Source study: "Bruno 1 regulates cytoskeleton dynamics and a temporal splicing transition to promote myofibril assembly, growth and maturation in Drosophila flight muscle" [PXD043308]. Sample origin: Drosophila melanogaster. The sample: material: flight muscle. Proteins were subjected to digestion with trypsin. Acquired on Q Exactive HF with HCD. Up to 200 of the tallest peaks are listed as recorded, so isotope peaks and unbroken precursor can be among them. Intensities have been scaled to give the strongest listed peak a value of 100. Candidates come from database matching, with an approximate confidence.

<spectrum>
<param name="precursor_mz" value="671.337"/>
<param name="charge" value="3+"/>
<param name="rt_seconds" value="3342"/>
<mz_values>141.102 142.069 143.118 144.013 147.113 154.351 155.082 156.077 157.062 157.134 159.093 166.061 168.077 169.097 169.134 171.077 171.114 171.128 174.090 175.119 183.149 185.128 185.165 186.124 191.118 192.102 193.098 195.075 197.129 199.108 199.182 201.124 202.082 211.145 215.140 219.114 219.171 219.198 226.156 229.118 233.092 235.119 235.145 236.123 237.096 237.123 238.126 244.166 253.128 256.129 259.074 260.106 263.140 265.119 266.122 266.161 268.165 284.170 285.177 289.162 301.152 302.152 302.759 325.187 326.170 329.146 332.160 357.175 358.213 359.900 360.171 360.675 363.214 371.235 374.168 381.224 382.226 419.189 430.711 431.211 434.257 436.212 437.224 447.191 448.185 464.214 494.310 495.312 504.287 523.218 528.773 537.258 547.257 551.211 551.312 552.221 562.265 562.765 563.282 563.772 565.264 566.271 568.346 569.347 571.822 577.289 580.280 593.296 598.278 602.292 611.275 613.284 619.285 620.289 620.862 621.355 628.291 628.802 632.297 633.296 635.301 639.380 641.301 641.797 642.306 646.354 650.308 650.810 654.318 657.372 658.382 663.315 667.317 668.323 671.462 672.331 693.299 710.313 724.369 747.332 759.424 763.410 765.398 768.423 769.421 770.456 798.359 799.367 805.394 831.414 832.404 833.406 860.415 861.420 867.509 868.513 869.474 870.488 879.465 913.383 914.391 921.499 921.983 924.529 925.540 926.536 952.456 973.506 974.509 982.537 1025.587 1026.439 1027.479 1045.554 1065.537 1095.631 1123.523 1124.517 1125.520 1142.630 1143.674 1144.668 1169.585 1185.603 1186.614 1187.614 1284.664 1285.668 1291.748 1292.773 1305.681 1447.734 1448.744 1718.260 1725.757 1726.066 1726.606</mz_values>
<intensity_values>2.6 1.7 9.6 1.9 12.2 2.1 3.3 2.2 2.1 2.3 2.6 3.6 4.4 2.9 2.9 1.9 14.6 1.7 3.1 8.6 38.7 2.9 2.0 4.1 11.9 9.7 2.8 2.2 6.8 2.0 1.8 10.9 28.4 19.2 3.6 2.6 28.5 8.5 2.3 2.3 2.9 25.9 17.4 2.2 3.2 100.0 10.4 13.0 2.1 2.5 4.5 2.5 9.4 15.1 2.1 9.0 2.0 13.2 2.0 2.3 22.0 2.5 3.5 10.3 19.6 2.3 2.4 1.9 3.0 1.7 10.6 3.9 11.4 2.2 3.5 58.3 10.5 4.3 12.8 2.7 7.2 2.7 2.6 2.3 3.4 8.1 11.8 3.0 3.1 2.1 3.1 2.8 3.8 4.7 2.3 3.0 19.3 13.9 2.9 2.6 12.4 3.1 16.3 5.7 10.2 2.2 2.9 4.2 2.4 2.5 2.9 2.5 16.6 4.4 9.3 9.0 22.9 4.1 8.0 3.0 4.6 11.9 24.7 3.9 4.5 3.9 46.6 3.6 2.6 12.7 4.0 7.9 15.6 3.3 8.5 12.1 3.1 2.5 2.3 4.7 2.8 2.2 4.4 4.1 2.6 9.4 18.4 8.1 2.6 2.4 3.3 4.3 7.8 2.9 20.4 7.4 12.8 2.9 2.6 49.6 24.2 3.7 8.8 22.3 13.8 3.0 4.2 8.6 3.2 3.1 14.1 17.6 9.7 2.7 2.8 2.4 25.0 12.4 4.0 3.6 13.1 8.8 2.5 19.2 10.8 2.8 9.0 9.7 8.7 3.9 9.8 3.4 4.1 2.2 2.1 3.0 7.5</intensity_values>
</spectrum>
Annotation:
y1 +K	147.11
y2 +H	284.17
y3 +P	381.22
y3²⁺	191.12
y4 +L	494.31
y5 +Y	657.37
y6 +L	770.46
y7 +P	867.51
y7²⁺	434.26
y8 +G	924.53
y9 +T	1025.59
y10 +C[Carbamidomethyl]	1185.60
y11 +V	1284.66
y12 +Y	1447.73
y12²⁺	724.37
b2 +TY	265.12
b5 +SNV	565.26
y2-H2O	266.16
y3-H2O	363.21
y9-H2O²⁺	504.29
y13-NH3²⁺	765.40
b4-H2O	448.19
b5-H2O	547.26
b6-H2O	710.31
a2	237.12
internal TGP	256.13
internal GPL	268.17
internal SNV	301.15
internal YSNV	464.21
a2 M+1	238.13
b2 M+1	266.12
y3 M+1	382.23
y4 M+1	495.31
b5 M+1	566.27
y7 M+1	868.51
y8 M+1	925.54
y8 M+2	926.54
y10 M+1	1186.61
y10 M+2	1187.61
y11 M+1	1285.67
y12 M+1	1448.74
Potential peptides:
* TYSNVYVC[Carbamidomethyl]TGPLYLPHK | very strong
Molecular formula: C93H138N22O26S
Calculated monoisotopic mass: 2010.9873 Da
Explained intensity: 31%
Backbone bonds with an ion: 13 of 16
Order taken from the database: T1-Y2, S3-V5